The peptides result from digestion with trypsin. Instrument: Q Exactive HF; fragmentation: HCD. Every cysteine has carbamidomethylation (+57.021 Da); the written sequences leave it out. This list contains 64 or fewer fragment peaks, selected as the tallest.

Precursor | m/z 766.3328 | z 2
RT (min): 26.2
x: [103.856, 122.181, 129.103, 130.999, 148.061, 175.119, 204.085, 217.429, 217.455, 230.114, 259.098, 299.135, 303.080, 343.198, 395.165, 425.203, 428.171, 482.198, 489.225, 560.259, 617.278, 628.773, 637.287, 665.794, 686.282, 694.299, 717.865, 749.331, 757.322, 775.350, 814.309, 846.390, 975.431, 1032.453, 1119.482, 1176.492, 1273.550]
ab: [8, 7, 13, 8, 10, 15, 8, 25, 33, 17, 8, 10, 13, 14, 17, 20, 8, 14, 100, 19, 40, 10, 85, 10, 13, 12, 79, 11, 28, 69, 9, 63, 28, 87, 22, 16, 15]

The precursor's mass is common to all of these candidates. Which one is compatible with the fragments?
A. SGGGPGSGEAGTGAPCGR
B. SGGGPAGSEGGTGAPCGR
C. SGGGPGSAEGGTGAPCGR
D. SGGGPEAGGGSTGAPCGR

SGGGPGSGEAGTGAPCGR, labeled A.

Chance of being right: 99%
Ions assigned:
y1	175.119
y4	489.225
y5	560.259
y6	617.278
y8	775.350
y9	846.390
y10	975.431
y11	1032.453
y12	1119.482
y13	1176.492
y14	1273.550
y14 2+	637.287
y15 2+	665.794
y16 2+	694.299
b9	686.282
b10	757.322
y14-NH3 2+	628.773
b6-H2O	395.165
b7-H2O	482.198
internal AGT	230.114
internal GPGS	299.135